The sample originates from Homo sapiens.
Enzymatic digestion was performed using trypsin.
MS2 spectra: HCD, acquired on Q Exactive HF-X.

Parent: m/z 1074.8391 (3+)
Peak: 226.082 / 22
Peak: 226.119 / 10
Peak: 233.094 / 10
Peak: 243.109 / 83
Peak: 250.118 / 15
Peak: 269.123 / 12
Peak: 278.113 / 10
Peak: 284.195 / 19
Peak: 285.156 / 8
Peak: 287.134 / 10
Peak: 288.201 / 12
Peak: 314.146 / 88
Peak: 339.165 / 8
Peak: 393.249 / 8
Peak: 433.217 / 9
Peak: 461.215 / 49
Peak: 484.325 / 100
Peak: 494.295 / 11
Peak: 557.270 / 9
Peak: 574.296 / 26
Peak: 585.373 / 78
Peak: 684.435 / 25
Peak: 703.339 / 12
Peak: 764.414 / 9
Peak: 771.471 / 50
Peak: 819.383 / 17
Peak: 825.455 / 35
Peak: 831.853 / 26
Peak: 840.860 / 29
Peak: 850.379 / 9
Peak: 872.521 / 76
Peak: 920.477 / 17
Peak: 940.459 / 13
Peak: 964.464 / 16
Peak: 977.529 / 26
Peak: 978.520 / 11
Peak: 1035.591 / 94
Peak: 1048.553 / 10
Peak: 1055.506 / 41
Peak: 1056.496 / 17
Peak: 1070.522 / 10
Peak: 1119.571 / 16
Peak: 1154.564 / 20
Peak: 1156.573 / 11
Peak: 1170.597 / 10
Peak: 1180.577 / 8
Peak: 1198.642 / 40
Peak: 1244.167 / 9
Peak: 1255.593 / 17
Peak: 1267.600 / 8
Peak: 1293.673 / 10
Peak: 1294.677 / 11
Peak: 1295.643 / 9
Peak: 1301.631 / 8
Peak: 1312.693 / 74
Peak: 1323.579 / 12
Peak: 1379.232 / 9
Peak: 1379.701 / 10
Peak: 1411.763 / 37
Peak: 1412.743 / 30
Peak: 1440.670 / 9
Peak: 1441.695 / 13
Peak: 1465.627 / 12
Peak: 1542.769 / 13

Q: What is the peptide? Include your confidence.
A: NQAFIEM[Oxidation]NTEEAANTMVNYYTSVTPVLR
Probability correct: 98%

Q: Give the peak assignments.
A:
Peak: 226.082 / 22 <b2-NH3>
Peak: 226.119 / 10 <?>
Peak: 233.094 / 10 <internal TM>
Peak: 243.109 / 83 <b2>
Peak: 250.118 / 15 <internal NY-CO>
Peak: 269.123 / 12 <internal ANT-H2O>
Peak: 278.113 / 10 <internal NY>
Peak: 284.195 / 19 <?>
Peak: 285.156 / 8 <?>
Peak: 287.134 / 10 <internal ANT>
Peak: 288.201 / 12 <y2>
Peak: 314.146 / 88 <b3>
Peak: 339.165 / 8 <?>
Peak: 393.249 / 8 <?>
Peak: 433.217 / 9 <a4>
Peak: 461.215 / 49 <b4>
Peak: 484.325 / 100 <y4>
Peak: 494.295 / 11 <?>
Peak: 557.270 / 9 <b5-NH3>
Peak: 574.296 / 26 <b5>
Peak: 585.373 / 78 <y5>
Peak: 684.435 / 25 <y6>
Peak: 703.339 / 12 <b6>
Peak: 764.414 / 9 <?>
Peak: 771.471 / 50 <y7>
Peak: 819.383 / 17 <?>
Peak: 825.455 / 35 <?>
Peak: 831.853 / 26 <?>
Peak: 840.860 / 29 <?>
Peak: 850.379 / 9 <b7>
Peak: 872.521 / 76 <y8>
Peak: 920.477 / 17 <?>
Peak: 940.459 / 13 <?>
Peak: 964.464 / 16 <?>
Peak: 977.529 / 26 <?>
Peak: 978.520 / 11 <?>
Peak: 1035.591 / 94 <y9>
Peak: 1048.553 / 10 <?>
Peak: 1055.506 / 41 <?>
Peak: 1056.496 / 17 <?>
Peak: 1070.522 / 10 <y19-H2O^2>
Peak: 1119.571 / 16 <?>
Peak: 1154.564 / 20 <?>
Peak: 1156.573 / 11 <?>
Peak: 1170.597 / 10 <?>
Peak: 1180.577 / 8 <?>
Peak: 1198.642 / 40 <y10>
Peak: 1244.167 / 9 <?>
Peak: 1255.593 / 17 <?>
Peak: 1267.600 / 8 <?>
Peak: 1293.673 / 10 <?>
Peak: 1294.677 / 11 <y11-H2O>
Peak: 1295.643 / 9 <y11-NH3>
Peak: 1301.631 / 8 <?>
Peak: 1312.693 / 74 <y11>
Peak: 1323.579 / 12 <?>
Peak: 1379.232 / 9 <?>
Peak: 1379.701 / 10 <?>
Peak: 1411.763 / 37 <y12>
Peak: 1412.743 / 30 <?>
Peak: 1440.670 / 9 <?>
Peak: 1441.695 / 13 <?>
Peak: 1465.627 / 12 <b13>
Peak: 1542.769 / 13 <?>